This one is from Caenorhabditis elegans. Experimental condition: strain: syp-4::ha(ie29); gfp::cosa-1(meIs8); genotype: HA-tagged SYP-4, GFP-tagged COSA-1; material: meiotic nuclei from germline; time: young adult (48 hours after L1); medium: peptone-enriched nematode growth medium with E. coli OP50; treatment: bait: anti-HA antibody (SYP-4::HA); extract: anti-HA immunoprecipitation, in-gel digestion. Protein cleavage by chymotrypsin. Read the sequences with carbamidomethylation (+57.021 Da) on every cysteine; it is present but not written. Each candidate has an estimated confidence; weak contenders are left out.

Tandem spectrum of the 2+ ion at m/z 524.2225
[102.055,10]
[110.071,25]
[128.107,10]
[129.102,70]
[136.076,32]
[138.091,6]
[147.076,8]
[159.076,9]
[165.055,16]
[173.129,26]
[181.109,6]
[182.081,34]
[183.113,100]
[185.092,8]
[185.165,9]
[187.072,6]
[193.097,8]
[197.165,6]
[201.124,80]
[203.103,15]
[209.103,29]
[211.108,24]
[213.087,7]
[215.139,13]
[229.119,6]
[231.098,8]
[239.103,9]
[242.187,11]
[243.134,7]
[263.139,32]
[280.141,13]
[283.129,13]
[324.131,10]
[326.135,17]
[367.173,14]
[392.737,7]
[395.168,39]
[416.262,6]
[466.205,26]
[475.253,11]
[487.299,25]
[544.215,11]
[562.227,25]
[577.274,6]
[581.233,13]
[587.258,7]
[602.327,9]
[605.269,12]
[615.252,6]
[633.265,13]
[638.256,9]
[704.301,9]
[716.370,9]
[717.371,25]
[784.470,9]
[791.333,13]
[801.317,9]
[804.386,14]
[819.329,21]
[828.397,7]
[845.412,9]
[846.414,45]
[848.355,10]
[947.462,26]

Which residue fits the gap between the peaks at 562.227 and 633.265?
The interval measures 71.038 and matches alanine (A), residue mass 71.037.

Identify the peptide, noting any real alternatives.
EVDAAHADGY (very strong)

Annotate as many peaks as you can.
[(102.055, "a1+"), (110.071, "imm H"), (136.076, "imm Y"), (182.081, "y1+"), (201.124, "a2+"), (211.108, "b2-H2O+"), (229.119, "b2+"), (239.103, "y2+"), (280.141, "AAH internal"), (324.131, "HAD internal"), (326.135, "b3-H2O+"), (395.168, "DAAH internal"), (544.215, "y5-H2O+"), (562.227, "y5+"), (605.269, "b6-H2O+"), (615.252, "y6-H2O+"), (633.265, "y6+"), (704.301, "y7+"), (791.333, "b8-H2O+"), (801.317, "y8-H2O+"), (819.329, "y8+"), (848.355, "b9-H2O+")]

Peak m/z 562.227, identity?
The peak at m/z 562.227 is assigned to y5+, which represents the last 5 residues (HADGY), charge 1+.

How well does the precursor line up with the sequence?
-0.1 ppm, based on a calculated m/z of 524.2225.